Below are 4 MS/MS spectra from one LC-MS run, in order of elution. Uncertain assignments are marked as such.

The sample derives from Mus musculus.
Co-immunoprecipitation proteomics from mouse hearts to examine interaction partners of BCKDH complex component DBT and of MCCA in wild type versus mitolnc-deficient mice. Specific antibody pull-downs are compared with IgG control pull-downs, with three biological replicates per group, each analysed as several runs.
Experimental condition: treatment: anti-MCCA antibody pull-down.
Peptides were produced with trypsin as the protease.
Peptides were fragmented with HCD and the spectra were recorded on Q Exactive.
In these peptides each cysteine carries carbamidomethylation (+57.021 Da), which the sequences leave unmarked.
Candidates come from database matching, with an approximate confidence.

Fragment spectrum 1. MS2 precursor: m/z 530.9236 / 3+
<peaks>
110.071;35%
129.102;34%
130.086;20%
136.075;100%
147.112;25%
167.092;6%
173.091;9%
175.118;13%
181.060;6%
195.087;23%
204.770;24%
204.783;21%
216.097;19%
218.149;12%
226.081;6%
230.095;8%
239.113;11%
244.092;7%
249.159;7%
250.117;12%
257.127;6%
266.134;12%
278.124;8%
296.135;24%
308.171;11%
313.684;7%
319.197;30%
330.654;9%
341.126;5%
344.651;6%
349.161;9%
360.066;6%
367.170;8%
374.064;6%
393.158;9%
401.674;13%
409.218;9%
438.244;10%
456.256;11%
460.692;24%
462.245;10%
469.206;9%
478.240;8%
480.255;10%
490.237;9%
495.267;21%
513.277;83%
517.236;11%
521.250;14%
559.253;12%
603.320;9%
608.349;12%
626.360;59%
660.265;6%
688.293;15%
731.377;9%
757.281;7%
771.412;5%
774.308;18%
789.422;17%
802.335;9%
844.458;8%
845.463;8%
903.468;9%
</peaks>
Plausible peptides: {"M(ox)KE(-h2o)TAENYLGHTAK": 0.40, "M(ox)KETAE(-h2o)NYLGHTAK": 0.30, "M(ox)KET(-h2o)AENYLGHTAK": 0.20}
The peaks do not settle the modification site.
Ion assignments, assuming the first: imm Y 136.075; y_5 513.277; y_6 626.360; imm H 110.071; y_1-H2O 129.102; y_3 319.197; y_1 147.112; internal GHT 296.135; internal GH 195.087; y_5-H2O 495.267; y_1-NH3 130.086; internal EN-CO 216.097; y_7 789.422; b_6 688.293; b_7 2+ 401.674; y_2 218.149; b_5 559.253; y_6-H2O 608.349; internal HT 239.113; internal LGH 308.171; y_4 456.256; y_4-H2O 438.244; internal TA 173.091; b_7-NH3 2+ 393.158; b_7 802.335; internal LGHT 409.218; y_8 903.468; internal GHTA 367.170; internal GHT-H2O 278.124; y_6 2+ 313.684; internal EN 244.092; b_6 2+ 344.651; internal EN-H2O 226.081; internal GH-CO 167.092; y_7-H2O 771.412

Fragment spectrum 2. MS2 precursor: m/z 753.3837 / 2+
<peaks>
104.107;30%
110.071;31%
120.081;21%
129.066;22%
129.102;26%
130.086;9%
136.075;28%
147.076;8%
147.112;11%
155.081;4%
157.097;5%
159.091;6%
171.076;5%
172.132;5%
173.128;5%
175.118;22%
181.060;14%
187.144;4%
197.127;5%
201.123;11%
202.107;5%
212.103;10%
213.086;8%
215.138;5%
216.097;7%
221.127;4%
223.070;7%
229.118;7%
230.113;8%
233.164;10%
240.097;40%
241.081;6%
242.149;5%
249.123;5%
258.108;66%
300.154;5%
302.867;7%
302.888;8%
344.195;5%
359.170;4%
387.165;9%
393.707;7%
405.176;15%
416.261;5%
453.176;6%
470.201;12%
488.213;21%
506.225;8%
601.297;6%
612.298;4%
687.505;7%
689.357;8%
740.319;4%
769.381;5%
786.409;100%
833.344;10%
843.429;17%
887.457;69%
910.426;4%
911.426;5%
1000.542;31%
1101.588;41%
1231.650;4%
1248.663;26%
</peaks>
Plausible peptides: {"(ac)-SQFTITPGSEQIR": 0.85}
Chemical formula: C65H104N18O23; Precursor mass error: +0.4 ppm; Intensity explained: 60%; Order taken from the database: S1-Q2, G8-E10, Q11-I12
Ion assignments: y_7 786.409; y_8 887.457; b_2 258.108; y_10 1101.588; b_2-H2O 240.097; y_9 1000.542; y_11 1248.663; y_1 175.118; b_4-H2O 488.213; imm F 120.081; b_3 405.176; b_3-H2O 387.165; a_2 230.113; b_4 506.225; y_6 689.357; y_7 2+ 393.707; b_2-NH3 241.081; b_5-H2O 601.297; y_3 416.261; internal FT 249.123; y_7-NH3 769.381; internal QI 242.149; internal TI 215.138; internal TI-H2O 197.127; internal FT-CO 221.127; internal PG 155.081; internal TI-CO 187.144; internal PGSEQI 612.298

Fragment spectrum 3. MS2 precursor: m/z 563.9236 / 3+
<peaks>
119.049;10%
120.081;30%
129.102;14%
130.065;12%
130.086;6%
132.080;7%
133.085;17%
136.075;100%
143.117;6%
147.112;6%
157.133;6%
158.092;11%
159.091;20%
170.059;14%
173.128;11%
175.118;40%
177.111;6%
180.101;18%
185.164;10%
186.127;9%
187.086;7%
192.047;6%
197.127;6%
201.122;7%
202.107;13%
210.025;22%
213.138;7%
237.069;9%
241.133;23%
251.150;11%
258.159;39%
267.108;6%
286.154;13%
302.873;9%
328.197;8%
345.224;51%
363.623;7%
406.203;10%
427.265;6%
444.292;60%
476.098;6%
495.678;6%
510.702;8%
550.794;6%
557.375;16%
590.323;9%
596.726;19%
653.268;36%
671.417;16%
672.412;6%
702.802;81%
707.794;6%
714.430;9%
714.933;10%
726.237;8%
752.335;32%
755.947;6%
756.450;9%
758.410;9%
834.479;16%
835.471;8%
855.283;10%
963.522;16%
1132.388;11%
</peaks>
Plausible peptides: {"WVVIGDENYGEGSSR with a sodium ion in place of a proton (+21.982 Da); the site is not settled": 0.90}
Ion assignments: imm Y 136.075; y_13 2+ 702.802; y_1 175.118; a_2 258.159; y_12 2+ 653.268; y_14 2+ 752.335; imm W 159.091; y_11 2+ 596.726; b_2 286.154; y_1-NH3 158.092; y_4 406.203; y_9 2+ 510.702

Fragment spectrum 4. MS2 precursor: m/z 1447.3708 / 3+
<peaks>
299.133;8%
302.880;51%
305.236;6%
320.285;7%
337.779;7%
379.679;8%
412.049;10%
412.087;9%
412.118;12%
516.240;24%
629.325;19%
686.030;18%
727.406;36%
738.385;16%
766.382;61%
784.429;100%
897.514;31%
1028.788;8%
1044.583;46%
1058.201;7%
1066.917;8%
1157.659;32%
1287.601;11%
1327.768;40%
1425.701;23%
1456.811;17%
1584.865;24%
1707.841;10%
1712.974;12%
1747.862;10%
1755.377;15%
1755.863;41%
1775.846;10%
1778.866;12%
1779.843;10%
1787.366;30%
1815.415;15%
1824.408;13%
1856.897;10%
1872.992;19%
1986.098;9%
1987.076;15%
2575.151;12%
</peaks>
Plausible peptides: {"SSAAQAIHPGYGFLSENM(ox)EFAELCKQEGIIFIGPPSSAIR isolated at M+1": 0.80, "SSAAQAIHP(ox)GYGFLSENMEFAELCKQEGIIFIGPPSSAIR isolated at M+1": 0.05}
The peaks do not settle the modification site.
Ion assignments, assuming the first: y_8 784.429; b_8 766.382; y_10 1044.583; y_13 1327.768; y_7 727.406; y_11 1157.659; y_9 897.514; y_32 2+ 1787.366; b_6 516.240; y_15 1584.865; parent-CH4SO 3+ 1425.701; y_17 1872.992; b_7 629.325; y_14 1456.811; a_8 738.385; y_32-CH4SO 2+ 1755.377; y_32-NH3 2+ 1778.866; y_16 1712.974; b_13 1287.601; y_18 1986.098; b_4-H2O 299.133